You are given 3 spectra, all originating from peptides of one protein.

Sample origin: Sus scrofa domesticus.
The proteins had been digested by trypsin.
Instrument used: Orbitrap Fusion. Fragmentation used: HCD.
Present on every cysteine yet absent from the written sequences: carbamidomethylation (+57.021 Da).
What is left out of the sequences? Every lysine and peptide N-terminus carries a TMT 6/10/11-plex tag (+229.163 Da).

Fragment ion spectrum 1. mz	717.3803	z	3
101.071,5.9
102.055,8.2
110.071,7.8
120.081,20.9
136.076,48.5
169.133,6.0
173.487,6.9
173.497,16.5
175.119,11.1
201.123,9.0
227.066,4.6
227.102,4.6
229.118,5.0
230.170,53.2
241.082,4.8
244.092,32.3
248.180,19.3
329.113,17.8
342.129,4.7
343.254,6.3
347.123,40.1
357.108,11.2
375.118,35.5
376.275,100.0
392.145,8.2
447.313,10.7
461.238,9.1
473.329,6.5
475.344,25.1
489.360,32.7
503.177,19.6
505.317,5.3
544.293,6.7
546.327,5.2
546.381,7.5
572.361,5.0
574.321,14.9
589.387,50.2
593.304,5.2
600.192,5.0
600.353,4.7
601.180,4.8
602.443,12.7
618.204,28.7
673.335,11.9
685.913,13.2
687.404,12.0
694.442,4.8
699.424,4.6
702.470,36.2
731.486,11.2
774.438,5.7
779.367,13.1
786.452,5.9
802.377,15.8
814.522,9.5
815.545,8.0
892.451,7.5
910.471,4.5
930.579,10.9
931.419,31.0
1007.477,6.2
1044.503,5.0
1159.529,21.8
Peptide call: GAGEEEEIDIM[+15.9949]ELLK
Probability correct: 99%
Assignments:
- 376.275: y1
- 489.360: y2
- 602.443: y3
- 731.486: y4
- 544.293: b4
- 673.335: b5
- 802.377: b6
- 931.419: b7
- 1044.503: b8
- 1159.529: b9
- 814.522: y5-64
- 102.055: immonium E
- 230.170: intact tag

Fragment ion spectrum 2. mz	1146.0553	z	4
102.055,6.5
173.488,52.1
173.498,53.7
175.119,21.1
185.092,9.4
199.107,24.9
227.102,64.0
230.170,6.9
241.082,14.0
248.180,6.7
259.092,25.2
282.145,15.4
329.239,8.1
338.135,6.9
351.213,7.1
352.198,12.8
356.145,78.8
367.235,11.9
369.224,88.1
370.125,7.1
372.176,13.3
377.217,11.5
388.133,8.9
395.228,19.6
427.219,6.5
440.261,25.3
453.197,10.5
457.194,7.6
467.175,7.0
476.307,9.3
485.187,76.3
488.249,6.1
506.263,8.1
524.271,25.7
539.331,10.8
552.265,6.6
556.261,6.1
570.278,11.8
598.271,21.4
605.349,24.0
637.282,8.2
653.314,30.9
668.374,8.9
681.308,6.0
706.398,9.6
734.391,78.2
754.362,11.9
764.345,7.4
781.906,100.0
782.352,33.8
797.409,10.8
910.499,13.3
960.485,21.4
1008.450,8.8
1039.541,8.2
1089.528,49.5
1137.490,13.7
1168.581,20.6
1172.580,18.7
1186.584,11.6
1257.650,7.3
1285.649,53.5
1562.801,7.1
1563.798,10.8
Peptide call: VFEEPEEPVPEEEIPEEPPSIEEEPPSIEEIEEVAPPR
Probability correct: 99%
Assignments:
- 175.119: y1
- 369.224: y3
- 440.261: y4
- 539.331: y5
- 668.374: y6
- 797.409: y7
- 910.499: y8
- 1039.541: y9
- 1168.581: y10
- 1562.801: y14
- 781.906: y14(2+)
- 1172.580: y21(2+)
- 329.239: b1
- 476.307: b2
- 605.349: b3
- 734.391: b4
- 960.485: b6
- 1089.528: b7
- 1186.584: b8
- 1285.649: b9
- 351.213: y3-18
- 352.198: y3-17
- 706.398: a4
- 1257.650: a9
- 185.092: int. PS
- 199.107: int. EP-28
- 227.102: int. EP
- 241.082: int. EE-18
- 259.092: int. EE
- 282.145: int. PPS
- 338.135: int. EEP-18
- 356.145: int. EEP
- 370.125: int. EEE-18
- 372.176: int. EEI
- 388.133: int. EEE
- 395.228: int. PPSI
- 427.219: int. PSIE
- 453.197: int. PEEP
- 485.187: int. EEPE
- 524.271: int. PPSIE
- 552.265: int. PEEPV
- 556.261: int. PSIEE
- 598.271: int. PEEEI
- 637.282: int. PEEPPS
- 653.314: int. PPSIEE
- 681.308: int. PVPEEE
- 102.055: immonium E
- 230.170: intact tag
- 1563.798: y14 M+1

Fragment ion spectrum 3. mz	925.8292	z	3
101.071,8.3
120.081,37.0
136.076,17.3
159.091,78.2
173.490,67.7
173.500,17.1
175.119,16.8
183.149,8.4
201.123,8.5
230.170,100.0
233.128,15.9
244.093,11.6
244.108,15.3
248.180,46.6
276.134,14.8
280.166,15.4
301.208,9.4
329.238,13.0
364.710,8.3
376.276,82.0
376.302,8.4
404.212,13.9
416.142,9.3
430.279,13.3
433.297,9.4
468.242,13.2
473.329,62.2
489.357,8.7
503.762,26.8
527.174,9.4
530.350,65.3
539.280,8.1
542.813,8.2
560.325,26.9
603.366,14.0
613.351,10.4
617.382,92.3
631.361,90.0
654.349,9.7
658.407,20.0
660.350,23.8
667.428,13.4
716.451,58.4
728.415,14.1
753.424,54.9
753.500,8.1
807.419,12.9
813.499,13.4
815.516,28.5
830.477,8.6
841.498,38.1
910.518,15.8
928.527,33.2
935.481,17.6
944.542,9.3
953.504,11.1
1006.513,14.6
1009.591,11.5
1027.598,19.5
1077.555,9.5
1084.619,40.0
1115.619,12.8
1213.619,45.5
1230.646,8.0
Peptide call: VSGSAPISVGWFQDGNEVVSGPK
Probability correct: 99%
Assignments:
- 376.276: y1
- 473.329: y2
- 530.350: y3
- 617.382: y4
- 716.451: y5
- 815.516: y6
- 1115.619: y9
- 1230.646: y10
- 329.238: b1
- 560.325: b4
- 631.361: b5
- 728.415: b6
- 841.498: b7
- 928.527: b8
- 1027.598: b9
- 1084.619: b10
- 1213.619: y10-17
- 613.351: b5-18
- 910.518: b8-18
- 1009.591: b9-18
- 603.366: a5
- 813.499: a7
- 201.123: int. IS
- 244.093: int. QD
- 244.108: int. GW
- 276.134: int. FQ
- 416.142: int. DGNE
- 101.071: immonium Q
- 120.081: immonium F
- 159.091: immonium W
- 230.170: intact tag
Apparently also in the isolation window: AAGSSGFQAAEIGWPYAEPPEALAR (3+, m/z 925.80): y1 175.119, y4 430.279, b6 660.350, y7 753.424, b7 807.419, b8 935.481, y9 953.504, b9 1006.513, b10 1077.555

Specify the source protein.
Titin (A0A480SN35).